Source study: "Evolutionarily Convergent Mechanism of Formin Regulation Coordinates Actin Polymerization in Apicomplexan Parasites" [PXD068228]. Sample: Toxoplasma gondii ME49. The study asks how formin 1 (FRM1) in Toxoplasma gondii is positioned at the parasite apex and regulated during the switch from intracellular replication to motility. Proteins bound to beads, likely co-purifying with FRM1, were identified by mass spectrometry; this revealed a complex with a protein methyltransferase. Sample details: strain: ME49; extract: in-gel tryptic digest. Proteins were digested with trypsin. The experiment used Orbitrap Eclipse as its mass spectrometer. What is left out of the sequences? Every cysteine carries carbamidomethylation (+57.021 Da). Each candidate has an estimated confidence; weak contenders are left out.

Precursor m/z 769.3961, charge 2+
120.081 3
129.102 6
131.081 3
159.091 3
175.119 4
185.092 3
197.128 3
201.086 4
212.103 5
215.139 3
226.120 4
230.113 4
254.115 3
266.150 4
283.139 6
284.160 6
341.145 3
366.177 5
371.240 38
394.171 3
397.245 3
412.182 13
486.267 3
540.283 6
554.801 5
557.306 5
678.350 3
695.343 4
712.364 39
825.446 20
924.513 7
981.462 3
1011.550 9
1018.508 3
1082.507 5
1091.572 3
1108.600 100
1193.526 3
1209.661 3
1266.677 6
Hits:
* EAAGTPSVLPEDPVR, probability 99%
Modified residues: none
Formula: C66H108N18O24
Theoretical neutral mass: 1536.7784 Da
Explained intensity: 81%
Bonds covered: 11 of 14
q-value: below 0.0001
Source protein: RNA recognition motif-containing protein (TGME49_265250, S8EZA8)
Position in protein: 787-801
Neutral mass: 1536.778 Da
Matched peaks:
120.081 3 ?
129.102 6 ?
131.081 3 ?
159.091 3 ?
175.119 4 y(1)
185.092 3 internal PS
197.128 3 internal PV
201.086 4 b(2)
212.103 5 internal AGT-H2O
215.139 3 ?
226.120 4 ?
230.113 4 internal AGT
254.115 3 b(3)-H2O
266.150 4 internal PSV-H2O
283.139 6 ?
284.160 6 internal PSV
341.145 3 ?
366.177 5 ?
371.240 38 y(3)
394.171 3 ?
397.245 3 internal PSVL
412.182 13 b(5)-H2O
486.267 3 y(4)
540.283 6 ?
554.801 5 y(10) 2+
557.306 5 ?
678.350 3 ?
695.343 4 b(8)-H2O
712.364 39 y(6)
825.446 20 y(7)
924.513 7 y(8)
981.462 3 ?
1011.550 9 y(9)
1018.508 3 ?
1082.507 5 ?
1091.572 3 y(10)-NH3
1108.600 100 y(10)
1193.526 3 ?
1209.661 3 y(11)
1266.677 6 y(12)